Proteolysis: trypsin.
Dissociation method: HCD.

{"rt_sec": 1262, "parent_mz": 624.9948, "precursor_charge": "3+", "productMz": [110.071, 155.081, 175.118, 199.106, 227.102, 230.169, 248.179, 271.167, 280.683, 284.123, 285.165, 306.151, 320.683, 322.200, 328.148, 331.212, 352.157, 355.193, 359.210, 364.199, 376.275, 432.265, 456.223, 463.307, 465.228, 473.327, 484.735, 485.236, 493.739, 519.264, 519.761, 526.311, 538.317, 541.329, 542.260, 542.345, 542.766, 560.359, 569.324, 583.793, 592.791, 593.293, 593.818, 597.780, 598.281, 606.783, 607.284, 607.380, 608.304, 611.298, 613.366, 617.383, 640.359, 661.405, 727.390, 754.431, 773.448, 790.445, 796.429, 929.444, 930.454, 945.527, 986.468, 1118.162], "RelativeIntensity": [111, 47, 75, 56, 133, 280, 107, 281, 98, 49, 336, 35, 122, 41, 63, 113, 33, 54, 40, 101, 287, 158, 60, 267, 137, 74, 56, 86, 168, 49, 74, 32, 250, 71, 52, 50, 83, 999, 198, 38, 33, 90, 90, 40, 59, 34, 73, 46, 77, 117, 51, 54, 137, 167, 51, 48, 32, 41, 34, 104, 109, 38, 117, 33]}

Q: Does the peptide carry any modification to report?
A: Reportable modification: yes; a TMT 6/10/11-plex tag on the N-terminus and a TMT 6/10/11-plex tag on K14.

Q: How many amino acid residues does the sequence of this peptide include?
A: It contains 14 residues.

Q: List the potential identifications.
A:
#1 (+229.16)-TTHASSDGPETPSK(+229.16) [high]

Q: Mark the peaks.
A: 560.359 is y3; 285.165 is b3++; 376.275 is y1; 230.169 is intact tag; 463.307 is y2; 569.324 is b3; 493.739 is b8++; 661.405 is y4; 432.265 is b2; 640.359 is b4; 465.228 is b7++; 227.102 is internal-PE; 320.683 is b4++; 986.468 is b8; 331.212 is b1; 110.071 is imm H; 930.454 is b7 iso1; 929.444 is b7; 364.199 is b5++; 280.683 is y3++; 608.304 is y10-H2O++; 541.329 is a3; 328.148 is internal-PET; 456.223 is b7-H2O++; 598.281 is b10-H2O++ iso1; 484.735 is b8-H2O++; 199.106 is internal-TP; 355.193 is b5-H2O++; 542.260 is b9++; 727.390 is b5; 542.345 is y3-H2O; 284.123 is internal-GPE; 155.081 is internal-GP; 790.445 is y5; 322.200 is y4-H2O++; 597.780 is b10-H2O++; 606.783 is b10++

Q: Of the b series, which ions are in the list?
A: b1, b2, b3, b4, b5, b7, b8, b9 and b10.